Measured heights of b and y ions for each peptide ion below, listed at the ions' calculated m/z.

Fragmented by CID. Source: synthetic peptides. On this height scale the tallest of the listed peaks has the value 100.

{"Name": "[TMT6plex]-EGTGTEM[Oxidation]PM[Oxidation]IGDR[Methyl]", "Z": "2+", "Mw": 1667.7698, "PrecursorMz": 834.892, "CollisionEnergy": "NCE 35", "masses": [359.21, 361.18, 416.23, 433.20, 474.27, 517.28, 574.30, 621.30, 655.79, 675.35, 718.36, 804.39, 865.39, 951.43, 994.43, 1152.50, 1195.52, 1253.55, 1308.60, 1310.57, 1480.65], "heights": [10, 3, 3, 2, 2, 5, 3, 1, 3, 5, 11, 100, 10, 24, 2, 3, 2, 2, 3, 6, 14], "label": ["b1", "y3", "b2", "y7++", "y4", "b3", "b4", "y5", "y12++", "b5", "y6", "b6", "y7", "b7", "y8", "y10", "b9", "y11", "b10", "y12", "b12"]}

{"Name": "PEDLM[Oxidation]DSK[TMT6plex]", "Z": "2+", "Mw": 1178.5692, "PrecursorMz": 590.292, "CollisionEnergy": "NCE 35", "masses": [227.10, 342.13, 363.19, 376.28, 419.73, 455.21, 463.31, 477.24, 541.77, 578.33, 602.25, 717.28, 725.37, 804.31, 838.45, 953.48, 1082.52], "heights": [18, 55, 5, 48, 5, 32, 100, 5, 8, 85, 18, 43, 70, 5, 22, 48, 2], "label": ["b2", "b3", "y4++", "y1", "y5++", "b4", "y2", "y6++", "y7++", "y3", "b5", "b6", "y4", "b7", "y5", "y6", "y7"]}

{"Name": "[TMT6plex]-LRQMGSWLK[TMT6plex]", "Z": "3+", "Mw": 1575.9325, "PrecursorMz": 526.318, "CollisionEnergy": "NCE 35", "masses": [250.18, 314.21, 343.25, 376.28, 379.73, 408.24, 451.76, 489.36, 499.36, 544.80, 601.34, 617.85, 675.44, 758.45, 762.47, 815.48, 819.49, 902.51, 950.53, 1078.59, 1088.59, 1201.67], "heights": [8, 10, 6, 98, 6, 12, 25, 100, 12, 39, 31, 10, 37, 2, 10, 4, 14, 8, 4, 2, 6, 4], "label": ["b2++", "b3++", "b1", "y1", "b4++", "b5++", "b6++", "y2", "b2", "b7++", "b8++", "y8++", "y3", "b4", "y4", "b5", "y5", "b6", "y6", "y7", "b7", "b8"]}

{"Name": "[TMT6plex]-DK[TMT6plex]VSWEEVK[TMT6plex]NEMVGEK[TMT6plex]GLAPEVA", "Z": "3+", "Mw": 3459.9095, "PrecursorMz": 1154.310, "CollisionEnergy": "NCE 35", "masses": [345.20, 415.22, 602.34, 649.88, 666.86, 702.46, 716.40, 779.92, 801.52, 888.56, 895.03, 952.05, 1013.62, 1016.57, 1065.11, 1074.63, 1082.09, 1129.63, 1131.62, 1160.13, 1194.15, 1199.68, 1203.68, 1224.66, 1287.19, 1298.75, 1330.70, 1332.72, 1403.28, 1429.79, 1431.79, 1488.34, 1523.86, 1558.83, 1672.88], "heights": [4, 4, 4, 8, 4, 8, 4, 8, 12, 8, 32, 28, 20, 100, 24, 12, 40, 12, 56, 8, 4, 28, 16, 40, 8, 12, 12, 24, 12, 12, 28, 28, 76, 28, 8], "label": ["b1", "y4", "b6++", "y11++", "b7++", "b2", "b8++", "y13++", "b3", "b4", "b9++", "b10++", "y8", "b11++", "y16++", "b5", "b12++", "y17++", "b13++", "b14++", "y18++", "y10", "b6", "b15++", "y19++", "y11", "y20++", "b7", "b16++", "y12", "b8", "b18++", "b19++", "y13", "y14"]}

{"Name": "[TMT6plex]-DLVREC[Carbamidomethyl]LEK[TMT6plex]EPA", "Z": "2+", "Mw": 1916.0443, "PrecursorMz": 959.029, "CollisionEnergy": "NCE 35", "masses": [345.20, 458.28, 557.35, 558.31, 673.41, 680.86, 713.45, 730.39, 786.93, 801.46, 802.45, 842.49, 865.98, 914.51, 915.53, 1075.57, 1115.61, 1204.61, 1244.65, 1360.71, 1459.78, 1572.86], "heights": [7, 3, 4, 2, 12, 2, 6, 2, 85, 24, 10, 6, 100, 39, 12, 4, 3, 5, 11, 1, 1, 3], "label": ["b1", "b2", "b3", "b7++", "y4", "y9++", "b4", "y10++", "y11++", "b9++", "y5", "b5", "b10++", "b11++", "y6", "y7", "b7", "y8", "b8", "y9", "y10", "y11"]}

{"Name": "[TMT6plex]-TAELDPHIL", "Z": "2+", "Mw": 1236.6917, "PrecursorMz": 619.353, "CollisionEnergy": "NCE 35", "masses": [382.24, 479.30, 497.26, 531.30, 553.81, 759.41, 856.46, 993.52], "heights": [1, 72, 36, 2, 34, 100, 2, 1], "label": ["y3", "y4", "b7++", "b3", "b8++", "b5", "b6", "b7"]}

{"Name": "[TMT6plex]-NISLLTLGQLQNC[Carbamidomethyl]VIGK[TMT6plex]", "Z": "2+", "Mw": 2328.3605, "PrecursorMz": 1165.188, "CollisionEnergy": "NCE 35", "masses": [344.21, 376.28, 433.30, 457.30, 544.33, 546.38, 580.84, 645.45, 657.41, 770.50, 805.48, 836.98, 871.55, 893.53, 919.52, 984.63, 1041.65, 1047.58, 1169.71, 1282.79, 1288.72, 1345.75, 1410.85, 1458.83, 1524.89, 1559.88, 1672.96, 1783.99, 1873.08, 1897.08, 1954.10, 1986.16], "heights": [13, 18, 38, 28, 31, 21, 3, 8, 54, 72, 26, 3, 59, 5, 38, 46, 23, 33, 21, 28, 10, 100, 18, 44, 8, 56, 33, 8, 13, 15, 3, 3], "label": ["b1", "y1", "y2", "b2", "b3", "y3", "y8++", "y4", "b4", "b5", "y5", "y13++", "b6", "y14++", "y6", "b7", "b8", "y7", "b9", "b10", "y9", "y10", "b11", "y11", "b12", "y12", "y13", "b14", "y15", "b15", "b16", "y16"]}

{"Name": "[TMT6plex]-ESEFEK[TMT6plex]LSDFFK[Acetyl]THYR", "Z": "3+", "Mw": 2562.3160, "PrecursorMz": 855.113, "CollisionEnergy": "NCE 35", "masses": [338.18, 359.21, 446.24, 475.24, 575.29, 576.29, 604.83, 621.80, 661.37, 678.34, 704.89, 722.36, 746.39, 762.40, 835.94, 856.97, 893.46, 909.47, 921.49, 994.52, 1040.53, 1045.05, 1059.55, 1103.06, 1113.58, 1155.56, 1195.11, 1242.59, 1355.67, 1523.80], "heights": [2, 3, 2, 3, 8, 7, 16, 1, 14, 1, 7, 5, 4, 100, 19, 1, 4, 8, 2, 15, 39, 7, 4, 14, 6, 7, 12, 8, 3, 1], "label": ["y2", "b1", "b2", "y3", "b3", "y4", "b6++", "y9++", "b7++", "y10++", "b8++", "b4", "y5", "b9++", "b10++", "y11++", "y6", "b11++", "y12++", "b12++", "y7", "b13++", "y14++", "y15++", "b14++", "y8", "b15++", "y9", "y10", "b9"]}

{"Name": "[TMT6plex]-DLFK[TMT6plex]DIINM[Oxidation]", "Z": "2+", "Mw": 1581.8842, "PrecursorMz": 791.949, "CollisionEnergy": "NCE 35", "masses": [280.10, 345.20, 393.18, 458.28, 481.81, 506.26, 539.32, 563.31, 595.86, 605.35, 652.40, 709.43, 962.61, 978.55, 1077.63, 1125.62, 1190.72, 1238.70, 1303.80, 1417.85], "heights": [3, 67, 1, 5, 7, 3, 100, 1, 39, 5, 75, 72, 4, 3, 12, 4, 6, 45, 9, 2], "label": ["y2", "b1", "y3", "b2", "b4++", "y4", "b5++", "y7++", "b6++", "b3", "b7++", "b8++", "b4", "y6", "b5", "y7", "b6", "y8", "b7", "b8"]}

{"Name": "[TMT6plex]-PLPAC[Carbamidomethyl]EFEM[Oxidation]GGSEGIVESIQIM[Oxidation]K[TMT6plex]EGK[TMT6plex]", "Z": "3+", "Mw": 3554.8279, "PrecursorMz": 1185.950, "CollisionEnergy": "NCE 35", "masses": [440.31, 754.45, 897.47, 1307.78, 1558.77, 1562.28, 1636.93], "heights": [50, 25, 25, 25, 100, 25, 25], "label": ["b2", "y9++", "b6", "y7", "y24++", "b24++", "y10"]}